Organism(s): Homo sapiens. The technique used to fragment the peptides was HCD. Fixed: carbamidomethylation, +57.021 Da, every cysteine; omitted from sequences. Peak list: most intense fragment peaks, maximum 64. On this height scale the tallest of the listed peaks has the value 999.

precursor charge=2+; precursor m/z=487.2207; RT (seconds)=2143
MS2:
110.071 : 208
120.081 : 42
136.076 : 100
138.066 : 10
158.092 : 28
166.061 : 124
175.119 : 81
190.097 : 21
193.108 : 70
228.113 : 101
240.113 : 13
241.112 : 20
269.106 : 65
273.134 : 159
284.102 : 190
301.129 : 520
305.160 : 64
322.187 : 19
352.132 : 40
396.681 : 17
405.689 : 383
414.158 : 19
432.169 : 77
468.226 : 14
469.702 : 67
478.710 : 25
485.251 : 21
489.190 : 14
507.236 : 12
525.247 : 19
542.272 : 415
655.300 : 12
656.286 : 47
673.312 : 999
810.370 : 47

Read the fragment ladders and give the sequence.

The 2+ precursor at m/z 487.2207 corresponds to a neutral mass of 972.427 Da.

y ladder from the C-terminus, baseline water + proton = 19.018:
y1 175.119: +156.101 = R
y2 322.187: +147.068 = F
y3 485.251: +163.064 = Y
y4 542.272: +57.021 = G
y5 673.312: +131.040 = M
y6 810.370: +137.058 = H
From the last y ion up to MH+: 163.06 = Y

Reading from the N-terminal end, the b series starts at a proton (1.007):
b2 301.129: +300.122 = a gap that fits H + Y, or N + W (order open)
b3 432.169: +131.040 = M
b4 489.190: +57.021 = G
From the final b ion to the full peptide (MH+, water subtracted): 466.23 = a stretch of undetermined residues

With a calculated mass of 972.428 Da, YHMGYFR is the matched peptide.

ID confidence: confident, 99%
Interpreted peaks: 175.119 = y1; 322.187 = y2; 485.251 = y3; 542.272 = y4; 673.312 = y5; 810.370 = y6; 405.689 = y6 2+; 301.129 = b2; 432.169 = b3; 489.190 = b4; 158.092 = y1-NH3; 305.160 = y2-NH3; 468.226 = y3-NH3; 525.247 = y4-NH3; 656.286 = y5-NH3; 414.158 = b3-H2O; 273.134 = a2; 478.710 = prec-NH3 2+; 241.112 = internal-HM-CO; 269.106 = internal-HM; 352.132 = internal-MGY; 110.071 = H immonium; 120.081 = F immonium; 136.076 = Y immonium